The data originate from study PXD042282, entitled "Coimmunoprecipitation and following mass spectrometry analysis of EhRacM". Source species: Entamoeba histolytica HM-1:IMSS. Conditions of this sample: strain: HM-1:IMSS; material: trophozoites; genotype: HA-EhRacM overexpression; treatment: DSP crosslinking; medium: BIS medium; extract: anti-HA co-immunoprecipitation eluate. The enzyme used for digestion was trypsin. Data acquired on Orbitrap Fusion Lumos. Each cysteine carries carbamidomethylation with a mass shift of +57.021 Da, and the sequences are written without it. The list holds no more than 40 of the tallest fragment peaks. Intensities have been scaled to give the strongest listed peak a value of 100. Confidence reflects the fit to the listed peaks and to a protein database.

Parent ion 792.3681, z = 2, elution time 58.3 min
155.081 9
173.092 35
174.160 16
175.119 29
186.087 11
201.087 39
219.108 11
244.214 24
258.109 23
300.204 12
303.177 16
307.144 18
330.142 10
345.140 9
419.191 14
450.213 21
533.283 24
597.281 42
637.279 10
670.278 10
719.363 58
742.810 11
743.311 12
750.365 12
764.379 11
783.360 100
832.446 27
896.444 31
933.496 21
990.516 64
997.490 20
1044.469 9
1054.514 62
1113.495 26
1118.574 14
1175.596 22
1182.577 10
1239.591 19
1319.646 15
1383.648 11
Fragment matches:
- a2, 173.092
- y1, 175.119
- int(GQ), 186.087
- b2, 201.087
- b3, 258.109
- y2, 303.177
- int(GSGQ), 330.142
- b4, 345.140
- y3, 450.213
- y4-CH4SO, 533.283
- y4, 597.281
- b8-H2O, 670.278
- y5-CH4SO, 719.363
- y5, 783.360
- y6-CH4SO, 832.446
- y6, 896.444
- y7-CH4SO, 933.496
- y8-CH4SO, 990.516
- y7, 997.490
- y8, 1054.514
- y9-CH4SO, 1118.574
- y10-CH4SO, 1175.596
- y9, 1182.577
- y10, 1239.591
- y12-CH4SO, 1319.646
- y12, 1383.648
Sequences that fit:
- AEGSGQGTIWFM(+15.99)QR - 99%
Molecular formula: C68H102N20O22S
Intensity explained: 79%
Bond coverage: 12 of 13
From protein: Calcium-regulated actin-bundling protein C-terminal domain-containing protein (EHI_004550, C4LYR5)
Protein positions: 378-391
Precursor neutral mass: 1582.722 Da
Order taken from the database: A1-E2